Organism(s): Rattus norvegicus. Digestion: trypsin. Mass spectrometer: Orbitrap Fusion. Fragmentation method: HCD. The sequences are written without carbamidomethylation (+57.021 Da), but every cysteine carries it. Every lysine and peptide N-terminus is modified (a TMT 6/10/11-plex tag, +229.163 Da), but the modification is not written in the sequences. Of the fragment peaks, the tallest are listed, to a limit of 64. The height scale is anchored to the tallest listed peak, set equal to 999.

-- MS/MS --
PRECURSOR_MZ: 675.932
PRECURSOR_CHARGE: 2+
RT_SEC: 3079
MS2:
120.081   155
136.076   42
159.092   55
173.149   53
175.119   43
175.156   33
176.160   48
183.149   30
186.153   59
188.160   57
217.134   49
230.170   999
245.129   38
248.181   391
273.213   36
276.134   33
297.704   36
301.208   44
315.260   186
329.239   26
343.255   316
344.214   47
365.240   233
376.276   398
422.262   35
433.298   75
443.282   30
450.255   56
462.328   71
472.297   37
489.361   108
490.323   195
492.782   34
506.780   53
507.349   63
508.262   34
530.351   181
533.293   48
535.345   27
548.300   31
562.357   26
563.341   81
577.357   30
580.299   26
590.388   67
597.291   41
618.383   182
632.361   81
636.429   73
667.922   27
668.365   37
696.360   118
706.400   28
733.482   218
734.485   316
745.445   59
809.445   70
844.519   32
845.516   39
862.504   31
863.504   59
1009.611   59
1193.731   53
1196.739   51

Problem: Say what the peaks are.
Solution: {"y1 +K": 376.276, "y2 +L": 489.361, "y3 +F": 636.429, "y4 +P": 733.482, "b1 +L": 343.255, "b2 +F": 490.323, "b3 +Q": 618.383, "b5 +PF": 862.504, "y5-NH3": 844.519, "a1": 315.260, "a2": 462.328, "a3": 590.388, "imm(F)": 120.081, "whole tag": 230.170}

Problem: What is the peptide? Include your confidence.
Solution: LFQPFLK, probability 98%

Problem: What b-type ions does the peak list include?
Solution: b1, b2, b3 and b5.

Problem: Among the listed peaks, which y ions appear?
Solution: y1, y2, y3 and y4.

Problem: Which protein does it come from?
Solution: Phosphatidylinositol 4,5-bisphosphate 3-kinase catalytic subunit alpha isoform (Pik3ca, A0A0G2K344), residues 94 to 100.